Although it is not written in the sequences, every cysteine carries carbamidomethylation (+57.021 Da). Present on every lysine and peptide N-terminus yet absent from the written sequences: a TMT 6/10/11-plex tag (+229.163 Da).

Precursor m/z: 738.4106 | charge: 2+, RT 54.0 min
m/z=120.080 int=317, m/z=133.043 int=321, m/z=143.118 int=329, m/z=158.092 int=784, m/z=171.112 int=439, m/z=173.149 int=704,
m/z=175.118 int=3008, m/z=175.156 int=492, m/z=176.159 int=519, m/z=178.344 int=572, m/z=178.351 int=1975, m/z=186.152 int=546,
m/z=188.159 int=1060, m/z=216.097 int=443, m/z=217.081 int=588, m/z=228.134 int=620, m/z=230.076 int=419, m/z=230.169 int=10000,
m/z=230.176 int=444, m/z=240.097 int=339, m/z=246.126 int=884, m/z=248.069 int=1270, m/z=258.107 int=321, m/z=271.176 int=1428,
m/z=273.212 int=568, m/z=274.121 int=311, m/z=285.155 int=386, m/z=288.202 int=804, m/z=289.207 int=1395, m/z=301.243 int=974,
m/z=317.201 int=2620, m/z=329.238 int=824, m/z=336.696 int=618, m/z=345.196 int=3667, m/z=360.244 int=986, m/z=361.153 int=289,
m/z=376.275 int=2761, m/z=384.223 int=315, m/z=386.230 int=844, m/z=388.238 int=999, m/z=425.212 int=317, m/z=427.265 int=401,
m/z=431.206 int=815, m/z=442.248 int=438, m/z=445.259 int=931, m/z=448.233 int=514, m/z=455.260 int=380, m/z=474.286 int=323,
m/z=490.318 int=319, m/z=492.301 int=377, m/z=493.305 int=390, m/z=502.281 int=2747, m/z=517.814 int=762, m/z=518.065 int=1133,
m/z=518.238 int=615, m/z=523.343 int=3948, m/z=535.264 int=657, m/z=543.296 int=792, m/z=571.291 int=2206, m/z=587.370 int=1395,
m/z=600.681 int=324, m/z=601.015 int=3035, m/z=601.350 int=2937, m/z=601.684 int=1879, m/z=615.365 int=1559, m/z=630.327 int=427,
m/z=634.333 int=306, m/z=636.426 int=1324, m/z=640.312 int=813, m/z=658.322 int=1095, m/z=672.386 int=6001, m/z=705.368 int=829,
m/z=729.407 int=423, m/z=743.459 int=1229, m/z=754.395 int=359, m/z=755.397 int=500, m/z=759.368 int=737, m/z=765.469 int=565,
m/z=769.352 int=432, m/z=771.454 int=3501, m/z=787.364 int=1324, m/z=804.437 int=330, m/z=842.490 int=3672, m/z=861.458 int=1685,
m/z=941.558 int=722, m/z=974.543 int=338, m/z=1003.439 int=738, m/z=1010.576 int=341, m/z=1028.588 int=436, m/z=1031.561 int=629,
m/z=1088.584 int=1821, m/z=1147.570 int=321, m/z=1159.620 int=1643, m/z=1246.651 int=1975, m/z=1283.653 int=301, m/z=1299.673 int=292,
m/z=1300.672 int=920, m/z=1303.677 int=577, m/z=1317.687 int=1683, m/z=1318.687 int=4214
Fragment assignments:
| m/z | ion |
|---|---|
| 133.043 | Imm-C(cam) |
| 158.092 | y1-NH3 |
| 175.118 | y1 |
| 228.134 | int GGI |
| 230.169 | cleaved tag |
| 271.176 | y2-NH3 |
| 285.155 | int GGIG |
| 288.202 | y2 |
| 289.207 | a1 |
| 317.201 | b1 |
| 360.244 | a2 |
| 361.153 | int SCI |
| 388.238 | b2 |
| 431.206 | y3-NH3 |
| 445.259 | b3 |
| 448.233 | y3 |
| 474.286 | a4 |
| 502.281 | b4 |
| 518.238 | y4-NH3 |
| 535.264 | y4 |
| 587.370 | a5 |
| 615.365 | b5 |
| 634.333 | y5 |
| 672.386 | b6 |
| 705.368 | y6 |
| 729.407 | precursor-H2O++ |
| 743.459 | a7 |
| 771.454 | b7 |
| 804.437 | y7 |
| 842.490 | b8 |
| 861.458 | y8 |
| 941.558 | b9 |
| 974.543 | y9 |
| 1010.576 | b10-H2O |
| 1028.588 | b10 |
| 1031.561 | y10 |
| 1088.584 | y11 |
| 1159.620 | y12 |
Candidate peptides:
* SAGGIGVAVSCIR | very strong, 99%
Mods: only the fixed ones; Monoisotopic mass: 1474.8129 Da; Precursor error: -4.2 ppm; Explained intensity: 48%; Bond coverage: 12 of 12

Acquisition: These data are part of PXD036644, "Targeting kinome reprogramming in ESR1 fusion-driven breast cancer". Organisms in this study: Homo sapiens and Mus musculus. Conditions of this sample: material: patient-derived xenograft tumor; clinical group: ER-positive breast cancer; fraction: 04. Peptides were produced with trypsin as the protease. The fragmentation method was HCD, and the measurements were made on LTQ Orbitrap.